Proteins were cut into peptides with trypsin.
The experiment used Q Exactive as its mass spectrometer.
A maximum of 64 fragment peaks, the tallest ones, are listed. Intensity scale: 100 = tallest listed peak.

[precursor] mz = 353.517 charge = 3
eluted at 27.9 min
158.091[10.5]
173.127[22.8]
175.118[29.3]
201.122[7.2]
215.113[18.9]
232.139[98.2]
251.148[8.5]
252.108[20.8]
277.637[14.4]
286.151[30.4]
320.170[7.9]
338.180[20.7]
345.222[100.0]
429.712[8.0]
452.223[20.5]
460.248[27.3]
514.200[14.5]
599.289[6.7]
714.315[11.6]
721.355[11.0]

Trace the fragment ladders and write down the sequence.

For the precursor at m/z 353.517 in charge state 3+, the neutral mass is 1057.529 Da.

Reading from the C-terminal end, the y series starts at water plus a proton (19.018):
y1 175.118: +156.100 = R
y2 232.139: +57.021 = G
y3 345.222: +113.083 = L/I
y4 460.248: +115.026 = D
y6 721.355: +261.107 = tentatively F + N, order unknown
Whole peptide (MH+) minus the last y ion: 337.18 = a gap of unknown composition

In the b series, reading runs from the N-terminus and begins at a proton (1.007):
b2 201.122: +200.115 = tentatively L/I + S, or T + V, order unknown
b3 338.180: +137.058 = H
b4 452.223: +114.043 = N
b5 599.289: +147.066 = F
b6 714.315: +115.026 = D
Final b -> MH+ less water: 326.21 = a gap of unknown composition

Reading, N- to C-terminus: [200.115]HNFDLGR (unresolved stretches are given as masses). L is written for L/I.

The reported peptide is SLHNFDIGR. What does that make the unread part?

- SL: calculated 200.116, observed 200.115
Calculated mass 1057.530 Da; observed 1057.529 Da.

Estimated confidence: high, 99%
Ions assigned: 175.118 (y1); 232.139 (y2); 345.222 (y3); 460.248 (y4); 721.355 (y6); 429.712 (y7(2+)); 201.122 (b2); 338.180 (b3); 452.223 (b4); 599.289 (b5); 714.315 (b6); 158.091 (y1-17); 215.113 (y2-17); 320.170 (b3-18); 173.127 (a2); 251.148 (int(LH)); 252.108 (int(HN)); 514.200 (int(HNFD))